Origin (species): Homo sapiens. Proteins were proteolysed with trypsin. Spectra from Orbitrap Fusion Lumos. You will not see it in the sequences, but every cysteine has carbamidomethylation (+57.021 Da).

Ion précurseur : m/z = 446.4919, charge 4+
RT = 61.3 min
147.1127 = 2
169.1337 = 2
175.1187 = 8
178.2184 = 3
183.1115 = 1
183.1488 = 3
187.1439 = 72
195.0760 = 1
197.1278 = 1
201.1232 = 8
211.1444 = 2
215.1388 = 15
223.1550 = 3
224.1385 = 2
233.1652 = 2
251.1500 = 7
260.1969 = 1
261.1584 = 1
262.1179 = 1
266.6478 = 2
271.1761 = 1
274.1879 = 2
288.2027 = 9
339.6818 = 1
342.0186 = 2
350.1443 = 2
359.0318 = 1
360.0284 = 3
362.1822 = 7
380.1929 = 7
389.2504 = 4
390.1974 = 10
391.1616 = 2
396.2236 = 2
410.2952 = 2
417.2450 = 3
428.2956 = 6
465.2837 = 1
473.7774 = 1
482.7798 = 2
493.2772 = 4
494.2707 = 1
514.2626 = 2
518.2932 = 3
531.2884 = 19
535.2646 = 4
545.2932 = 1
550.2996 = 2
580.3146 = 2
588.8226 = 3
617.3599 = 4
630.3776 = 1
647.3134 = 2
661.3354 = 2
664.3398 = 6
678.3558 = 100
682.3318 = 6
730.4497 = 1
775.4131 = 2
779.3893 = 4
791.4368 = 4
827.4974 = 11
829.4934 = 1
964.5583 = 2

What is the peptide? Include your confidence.
1. HLEINPDHPIVETLR, 99%

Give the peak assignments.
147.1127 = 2 ?
169.1337 = 2 ?
175.1187 = 8 y1+
178.2184 = 3 ?
183.1115 = 1 ?
183.1488 = 3 ?
187.1439 = 72 ?
195.0760 = 1 ?
197.1278 = 1 ?
201.1232 = 8 ?
211.1444 = 2 ?
215.1388 = 15 ?
223.1550 = 3 a2+
224.1385 = 2 ?
233.1652 = 2 ?
251.1500 = 7 b2+
260.1969 = 1 ?
261.1584 = 1 ?
262.1179 = 1 ?
266.6478 = 2 ?
271.1761 = 1 y2-NH3+
274.1879 = 2 ?
288.2027 = 9 y2+
339.6818 = 1 ?
342.0186 = 2 ?
350.1443 = 2 internal-PDH
359.0318 = 1 ?
360.0284 = 3 ?
362.1822 = 7 b3-H2O+
380.1929 = 7 b3+
389.2504 = 4 y3+
390.1974 = 10 ?
391.1616 = 2 ?
396.2236 = 2 ?
410.2952 = 2 ?
417.2450 = 3 ?
428.2956 = 6 ?
465.2837 = 1 a4+
473.7774 = 1 y8-H2O++
482.7798 = 2 y8++
493.2772 = 4 b4+
494.2707 = 1 ?
514.2626 = 2 ?
518.2932 = 3 y4+
531.2884 = 19 y9-H2O++
535.2646 = 4 ?
545.2932 = 1 ?
550.2996 = 2 ?
580.3146 = 2 ?
588.8226 = 3 y10++
617.3599 = 4 y5+
630.3776 = 1 ?
647.3134 = 2 ?
661.3354 = 2 ?
664.3398 = 6 ?
678.3558 = 100 ?
682.3318 = 6 ?
730.4497 = 1 y6+
775.4131 = 2 ?
779.3893 = 4 ?
791.4368 = 4 ?
827.4974 = 11 y7+
829.4934 = 1 ?
964.5583 = 2 y8+

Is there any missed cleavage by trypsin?
No site was missed.

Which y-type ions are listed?
y1, y2, y3, y4, y5, y6, y7, y8 and y10.

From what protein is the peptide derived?
Heat shock protein HSP 90-beta (HSP90AB1, P08238), residues 625 to 639.